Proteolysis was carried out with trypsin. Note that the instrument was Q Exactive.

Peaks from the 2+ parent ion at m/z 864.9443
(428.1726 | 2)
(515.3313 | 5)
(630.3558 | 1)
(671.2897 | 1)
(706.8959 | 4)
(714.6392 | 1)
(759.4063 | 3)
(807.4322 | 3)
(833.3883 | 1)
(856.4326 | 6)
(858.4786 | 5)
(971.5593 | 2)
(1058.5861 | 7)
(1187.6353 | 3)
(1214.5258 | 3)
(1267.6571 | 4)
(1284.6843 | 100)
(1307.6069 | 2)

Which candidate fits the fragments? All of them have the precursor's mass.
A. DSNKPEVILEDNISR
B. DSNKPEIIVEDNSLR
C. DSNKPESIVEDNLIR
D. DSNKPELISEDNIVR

C: DSNKPESIVEDNLIR. The b and y ion matches total 6 for A, 6 for B, 10 for C and 6 for D.

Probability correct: 0.99
Assignments:
- 428.1726: b4-NH3
- 515.3313: y4
- 630.3558: y5
- 706.8959: y12²⁺
- 759.4063: y6
- 807.4322: y14²⁺
- 856.4326: p-NH3²⁺
- 858.4786: y7
- 971.5593: y8
- 1058.5861: y9
- 1187.6353: y10
- 1267.6571: y11-NH3
- 1284.6843: y11